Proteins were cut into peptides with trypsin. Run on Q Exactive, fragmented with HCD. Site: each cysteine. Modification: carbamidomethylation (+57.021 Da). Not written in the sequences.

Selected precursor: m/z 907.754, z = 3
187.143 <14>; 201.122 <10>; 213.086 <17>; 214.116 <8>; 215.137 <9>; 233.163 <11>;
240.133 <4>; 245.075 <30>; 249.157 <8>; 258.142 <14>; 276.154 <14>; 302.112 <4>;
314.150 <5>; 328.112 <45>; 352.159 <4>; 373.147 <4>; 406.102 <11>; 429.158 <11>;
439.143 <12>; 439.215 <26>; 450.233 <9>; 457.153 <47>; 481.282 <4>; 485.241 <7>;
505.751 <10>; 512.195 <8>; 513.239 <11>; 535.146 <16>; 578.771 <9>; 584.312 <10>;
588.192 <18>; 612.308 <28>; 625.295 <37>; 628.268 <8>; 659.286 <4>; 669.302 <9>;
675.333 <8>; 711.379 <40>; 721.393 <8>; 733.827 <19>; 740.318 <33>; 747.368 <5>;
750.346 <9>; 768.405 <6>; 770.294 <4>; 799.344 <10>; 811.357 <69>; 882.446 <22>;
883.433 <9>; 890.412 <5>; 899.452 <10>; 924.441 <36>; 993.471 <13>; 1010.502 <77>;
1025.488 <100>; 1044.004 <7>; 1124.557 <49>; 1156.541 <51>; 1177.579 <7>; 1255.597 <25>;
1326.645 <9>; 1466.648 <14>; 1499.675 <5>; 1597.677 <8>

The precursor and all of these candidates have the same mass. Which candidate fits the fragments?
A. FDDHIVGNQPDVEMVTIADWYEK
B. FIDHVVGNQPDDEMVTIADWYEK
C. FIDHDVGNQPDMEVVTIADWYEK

B

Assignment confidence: 99%
Identified fragments:
276.154	y2+
439.215	y3+
625.295	y4+
740.318	y5+
811.357	y6+
924.441	y7+
1025.488	y8+
1124.557	y9+
1255.597	y10+
1499.675	y12+
750.346	y12++
513.239	b4+
612.308	b5+
711.379	b6+
768.405	b7+
882.446	b8+
1010.502	b9+
505.751	b9++
669.302	b12++
1466.648	b13+
733.827	b13++
1597.677	b14+
799.344	b14++
258.142	y2-H2O+
993.471	b9-NH3+
890.412	b16-H2O++
233.163	a2+
187.143	int TI-CO
201.122	int VT
213.086	int PD
215.137	int TI
245.075	int DE
302.112	int DW
328.112	int PDD
352.159	int DHV
373.147	int ADW
457.153	int PDDE
588.192	int PDDEM